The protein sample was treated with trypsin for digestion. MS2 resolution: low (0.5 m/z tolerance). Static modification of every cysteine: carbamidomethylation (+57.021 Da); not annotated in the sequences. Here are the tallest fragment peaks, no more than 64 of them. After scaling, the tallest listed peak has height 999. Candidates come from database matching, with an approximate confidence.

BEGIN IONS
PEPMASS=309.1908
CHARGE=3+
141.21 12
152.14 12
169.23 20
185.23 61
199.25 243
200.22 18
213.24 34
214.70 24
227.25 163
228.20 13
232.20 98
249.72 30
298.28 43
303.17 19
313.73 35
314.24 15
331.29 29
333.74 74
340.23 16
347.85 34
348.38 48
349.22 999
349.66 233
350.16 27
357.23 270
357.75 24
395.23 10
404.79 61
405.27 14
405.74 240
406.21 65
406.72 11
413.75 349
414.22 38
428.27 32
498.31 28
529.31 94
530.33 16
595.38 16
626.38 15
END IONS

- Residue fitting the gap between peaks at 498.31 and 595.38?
  The peaks are 97.07 apart, matching proline (P) with residue mass 97.05.

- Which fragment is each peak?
  213.24: b2 | 214.70: y4++ | 232.20: y2 | 249.72: b4++ | 298.28: b5++ | 331.29: y3 | 347.85: b6++ | 357.23: y6++ | 404.79: y7-H2O++ | 413.75: y7++ | 428.27: y4 | 498.31: b4 | 595.38: b5

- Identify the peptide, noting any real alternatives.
  #1 VLREPVGR | 99%

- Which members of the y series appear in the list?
  y2, y3, y4, y6 and y7.

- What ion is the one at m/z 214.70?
  The ion observed at m/z 214.70 is y4++. It represents the last 4 residues (PVGR), charge 2+.